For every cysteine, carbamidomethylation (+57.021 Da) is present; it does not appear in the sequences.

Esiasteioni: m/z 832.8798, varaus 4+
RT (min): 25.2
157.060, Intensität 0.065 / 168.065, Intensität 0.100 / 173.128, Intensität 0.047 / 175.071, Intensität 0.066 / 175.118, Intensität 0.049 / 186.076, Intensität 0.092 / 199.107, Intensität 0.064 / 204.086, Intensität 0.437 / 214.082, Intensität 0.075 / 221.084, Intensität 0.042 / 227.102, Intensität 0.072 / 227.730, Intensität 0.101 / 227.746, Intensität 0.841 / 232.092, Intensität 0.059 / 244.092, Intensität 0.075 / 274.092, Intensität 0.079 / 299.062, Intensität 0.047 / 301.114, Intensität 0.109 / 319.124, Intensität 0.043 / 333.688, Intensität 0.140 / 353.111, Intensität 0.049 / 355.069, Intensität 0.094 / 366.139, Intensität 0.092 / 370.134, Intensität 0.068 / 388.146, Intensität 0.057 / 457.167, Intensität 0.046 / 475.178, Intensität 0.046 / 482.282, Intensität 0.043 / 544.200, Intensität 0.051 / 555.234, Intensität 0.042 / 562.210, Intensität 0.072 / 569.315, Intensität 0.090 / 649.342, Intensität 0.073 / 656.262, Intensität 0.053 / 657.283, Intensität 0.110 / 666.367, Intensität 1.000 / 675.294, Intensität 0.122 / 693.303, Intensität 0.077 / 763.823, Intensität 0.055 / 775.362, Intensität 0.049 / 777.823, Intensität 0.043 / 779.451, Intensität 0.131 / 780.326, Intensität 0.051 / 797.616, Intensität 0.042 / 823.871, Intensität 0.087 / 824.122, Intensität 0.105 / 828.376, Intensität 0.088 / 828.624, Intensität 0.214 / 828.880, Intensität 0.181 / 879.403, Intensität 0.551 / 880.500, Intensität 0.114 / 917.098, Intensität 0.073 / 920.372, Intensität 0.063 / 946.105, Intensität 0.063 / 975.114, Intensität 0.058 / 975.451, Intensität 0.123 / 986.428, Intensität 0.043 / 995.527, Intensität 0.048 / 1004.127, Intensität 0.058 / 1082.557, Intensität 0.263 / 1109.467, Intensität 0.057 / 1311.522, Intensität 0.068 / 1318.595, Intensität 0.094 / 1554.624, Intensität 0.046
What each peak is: 175.118 (y1 +R) | 482.282 (y4 +GHI) | 569.315 (y5 +S) | 666.367 (y6 +P) | 333.688 (y6^2) | 779.451 (y7 +L) | 880.500 (y8 +T) | 995.527 (y9 +D) | 1082.557 (y10 +S) | 1318.595 (y25^2) | 879.403 (y25^3) | 917.098 (y26^3 +I) | 946.105 (y27^3 +S) | 975.114 (y28^3 +S) | 1004.127 (y29^3 +S) | 232.092 (b3 +SGS) | 319.124 (b4 +S) | 693.303 (b8) | 780.326 (b16^2) | 649.342 (y6-NH3) | 214.082 (b3-H2O) | 301.114 (b4-H2O) | 388.146 (b5-H2O) | 475.178 (b6-H2O) | 562.210 (b7-H2O) | 675.294 (b8-H2O) | 828.376 (prec-H2O^4) | 828.624 (prec-NH3^4) | 157.060 (internal-SS-H2O) | 175.071 (internal-SS) | 199.107 (internal-PE-CO) | 227.102 (internal-PE) | 828.880 (prec-NH3^4 iso1) | 975.451 (y28^3 iso1)
Best match: SGSSSSSIPESQSNHSNQSDSGVSDTLPSGHIR
Posterior probability: 90%
Lower-ranked matches: none
Chemical formula: C131H210N44O58; Calculated monoisotopic mass: 3327.4836 Da; Share of listed intensity explained: 59%; Bonds covered: 15 of 32; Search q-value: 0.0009; Precursor neutral mass: 3327.490 Da

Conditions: Digest: trypsin. The spectra were recorded with HCD fragmentation.